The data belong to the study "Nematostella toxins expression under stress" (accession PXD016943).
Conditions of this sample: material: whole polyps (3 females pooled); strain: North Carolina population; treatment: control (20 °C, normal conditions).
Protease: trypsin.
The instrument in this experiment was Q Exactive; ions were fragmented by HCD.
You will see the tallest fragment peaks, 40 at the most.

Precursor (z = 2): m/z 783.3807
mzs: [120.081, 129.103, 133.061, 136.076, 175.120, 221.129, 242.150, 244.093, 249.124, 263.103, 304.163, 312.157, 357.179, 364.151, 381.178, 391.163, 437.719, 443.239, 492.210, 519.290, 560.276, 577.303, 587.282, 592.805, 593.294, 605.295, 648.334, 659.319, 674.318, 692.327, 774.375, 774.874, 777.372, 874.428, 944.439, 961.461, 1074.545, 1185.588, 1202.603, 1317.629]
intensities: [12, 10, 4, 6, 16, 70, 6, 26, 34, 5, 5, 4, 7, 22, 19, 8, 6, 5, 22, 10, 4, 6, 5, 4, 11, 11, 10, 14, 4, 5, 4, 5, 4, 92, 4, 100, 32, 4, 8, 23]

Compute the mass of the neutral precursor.
Applying (m/z − 1.00728) × 2 yields 1564.747 Da.

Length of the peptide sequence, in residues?
Length: 13 residues.

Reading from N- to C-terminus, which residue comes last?
Arginine, symbol R.

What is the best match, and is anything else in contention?
TFDQLSPEESKER [near certain]

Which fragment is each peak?
175.120  y1 +R
304.163  y2 +E
519.290  y4 +SK
648.334  y5 +E
777.372  y6 +E
874.428  y7 +P
437.719  y7++
961.461  y8 +S
1074.545  y9 +L
1202.603  y10 +Q
1317.629  y11 +D
659.319  y11++
249.124  b2 +TF
364.151  b3 +D
492.210  b4 +Q
605.295  b5 +L
692.327  b6 +S
944.439  y8-NH3
1185.588  y10-NH3
592.805  y10-H2O++
593.294  y10-NH3++
587.282  b5-H2O
674.318  b6-H2O
221.129  a2
577.303  a5
774.375  precursor-H2O++
242.150  internal-QL
244.093  internal-DQ
263.103  internal-FD
357.179  internal-DQL
391.163  internal-FDQ
120.081  Imm-F
774.874  precursor-H2O++ iso1

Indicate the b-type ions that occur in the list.
b2, b3, b4, b5 and b6.

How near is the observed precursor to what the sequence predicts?
Computed m/z 783.3757, giving +6.3 ppm error.